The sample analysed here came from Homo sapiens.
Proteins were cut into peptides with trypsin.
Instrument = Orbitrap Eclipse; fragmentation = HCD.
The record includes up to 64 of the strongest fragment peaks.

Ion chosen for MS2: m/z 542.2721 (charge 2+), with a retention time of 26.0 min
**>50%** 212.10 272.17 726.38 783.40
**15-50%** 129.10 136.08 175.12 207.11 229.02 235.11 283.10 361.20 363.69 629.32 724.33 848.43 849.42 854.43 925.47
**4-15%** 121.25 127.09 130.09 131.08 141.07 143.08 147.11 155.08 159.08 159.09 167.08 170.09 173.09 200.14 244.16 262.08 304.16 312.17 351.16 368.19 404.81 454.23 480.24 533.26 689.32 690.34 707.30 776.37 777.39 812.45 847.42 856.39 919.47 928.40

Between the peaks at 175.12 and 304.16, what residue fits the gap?
It works out to 129.04, which fits glutamate (E) (residue mass 129.04).

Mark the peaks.
175.12: y_1
304.16: y_2
629.32: y_5
726.38: y_6
363.69: y_6++
783.40: y_7
854.43: y_8
925.47: y_9
159.08: b_2
454.23: y_9-H2O++
141.07: b_2-H2O
212.10: b_3-H2O
131.08: a_2
127.09: internal GP-CO
143.08: internal AA
155.08: internal GP
173.09: internal TA

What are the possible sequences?
GTAAGPPVEER (confident, 99%)